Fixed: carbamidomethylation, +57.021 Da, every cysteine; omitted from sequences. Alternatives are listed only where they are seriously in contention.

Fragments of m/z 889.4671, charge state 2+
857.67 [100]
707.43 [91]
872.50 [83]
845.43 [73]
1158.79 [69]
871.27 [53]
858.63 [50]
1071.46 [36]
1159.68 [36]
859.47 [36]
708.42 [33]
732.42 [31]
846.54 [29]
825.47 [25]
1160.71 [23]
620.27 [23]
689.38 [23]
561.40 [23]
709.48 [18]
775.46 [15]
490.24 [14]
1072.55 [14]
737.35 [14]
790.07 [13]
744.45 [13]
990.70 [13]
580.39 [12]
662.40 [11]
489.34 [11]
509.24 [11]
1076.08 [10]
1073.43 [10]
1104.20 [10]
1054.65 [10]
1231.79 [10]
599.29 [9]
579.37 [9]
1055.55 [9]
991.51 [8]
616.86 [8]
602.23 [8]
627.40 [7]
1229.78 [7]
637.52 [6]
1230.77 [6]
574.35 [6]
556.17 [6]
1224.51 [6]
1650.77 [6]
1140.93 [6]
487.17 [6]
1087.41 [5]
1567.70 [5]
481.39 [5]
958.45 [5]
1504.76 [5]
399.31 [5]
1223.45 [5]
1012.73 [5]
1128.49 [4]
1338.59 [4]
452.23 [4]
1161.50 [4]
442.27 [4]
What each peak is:
707.43: y6
990.70: y9
1158.79: y11
1229.78: y12
620.27: b6
958.45: b10
1071.46: b11
602.23: b6-H2O
1054.65: b11-NH3
689.38: a7 or y6-H2O
708.42: y6 isotope
991.51: y9 isotope
1072.55: b11 isotope
1159.68: y11 isotope
1230.77: y12 isotope
Top candidate: GSM[Oxidation]EQAPAVALPPTHKK (confidence 90%)
PTMs: oxidation on M3 | Elemental formula: C77H128N22O24S | Cleavages seen: 5 of 16 | From protein: RelA-associated inhibitor (PPP1R13L, Q8WUF5) | Position in protein: 525-541 | Measured neutral mass: 1776.920 Da

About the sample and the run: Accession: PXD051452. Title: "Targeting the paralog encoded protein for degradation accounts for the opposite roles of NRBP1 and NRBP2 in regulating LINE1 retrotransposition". Source species: Homo sapiens. The study asks how the paralogous pseudokinases NRBP1 and NRBP2 regulate LINE1 retrotransposition. Endogenous NRBP1/2 was immunoprecipitated from MCF-7 cells with an antibody recognising both proteins and compared with a normal rabbit IgG control, in three replicates, to define the interactome. The sample: strain: MCF-7; material: cells; extract: immunoprecipitate, in-gel trypsin digest. enzyme=trypsin. Expect fragment mass errors of up to 0.5 m/z.